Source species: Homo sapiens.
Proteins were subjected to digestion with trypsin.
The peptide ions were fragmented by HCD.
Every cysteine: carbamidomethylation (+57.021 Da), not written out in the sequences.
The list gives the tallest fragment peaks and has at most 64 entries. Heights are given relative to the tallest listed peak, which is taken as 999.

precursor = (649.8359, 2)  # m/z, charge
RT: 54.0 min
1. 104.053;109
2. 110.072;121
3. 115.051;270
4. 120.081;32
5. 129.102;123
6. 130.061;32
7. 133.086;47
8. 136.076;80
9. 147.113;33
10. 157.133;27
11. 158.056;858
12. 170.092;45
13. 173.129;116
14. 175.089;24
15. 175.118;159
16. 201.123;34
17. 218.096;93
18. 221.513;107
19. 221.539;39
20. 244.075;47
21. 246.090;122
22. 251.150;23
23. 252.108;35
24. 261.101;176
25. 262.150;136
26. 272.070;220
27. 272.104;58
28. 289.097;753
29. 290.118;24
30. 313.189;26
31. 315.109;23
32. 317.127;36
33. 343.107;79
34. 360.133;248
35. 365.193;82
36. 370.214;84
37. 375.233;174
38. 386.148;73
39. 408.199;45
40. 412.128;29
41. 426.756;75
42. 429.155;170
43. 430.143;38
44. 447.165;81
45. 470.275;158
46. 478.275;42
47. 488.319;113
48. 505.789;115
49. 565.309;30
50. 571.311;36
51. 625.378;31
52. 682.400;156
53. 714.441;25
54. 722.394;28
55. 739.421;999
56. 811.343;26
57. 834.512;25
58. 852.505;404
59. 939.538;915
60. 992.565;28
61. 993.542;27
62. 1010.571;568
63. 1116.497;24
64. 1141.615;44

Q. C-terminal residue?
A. The residue is arginine (R).

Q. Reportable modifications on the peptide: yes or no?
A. Yes, the peptide carries carbamylation on the N-terminus.

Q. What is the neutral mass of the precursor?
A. 1297.657 Da, obtained as 2 × (m/z − 1.00728).

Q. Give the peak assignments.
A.
y7 739.421
y9 939.538
b1 158.056
b2 289.097
y10 1010.571
y8 852.505
internal-GG 115.051
b3 360.133
b2-NH3 272.070
a2 261.101
y3 375.233
b4-H2O 429.155
y1 175.118
y9^2+ 470.275
y6 682.400
y2 262.150
immonium H 110.072
internal-SL-CO 173.129
y10^2+ 505.789
y4 488.319
immonium M 104.053
y7^2+ 370.214
internal-LGGH 365.193
b4 447.165
b3-NH3 343.107
y8^2+ 426.756
internal-MAS-H2O 272.104
y11 1141.615
b4-NH3 430.143
y11^2+ 571.311
internal-GGH 252.108
internal-SL 201.123
a1 130.061
y5 625.378
y7-NH3 722.394
y10-H2O 992.565
y10-NH3 993.542
internal-MAS 290.118
internal-HI 251.150

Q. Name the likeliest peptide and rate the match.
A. [+43.0058]-NMASLGGHIISR
P(correct): 99%

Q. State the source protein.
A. Aldehyde oxidase (AOX1, Q06278), residues 351 to 362.

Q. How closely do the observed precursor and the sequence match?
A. The m/z calculates to 649.8353, so the error is +0.9 ppm.

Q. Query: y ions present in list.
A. y1, y2, y3, y4, y5, y6, y7, y8, y9, y10 and y11.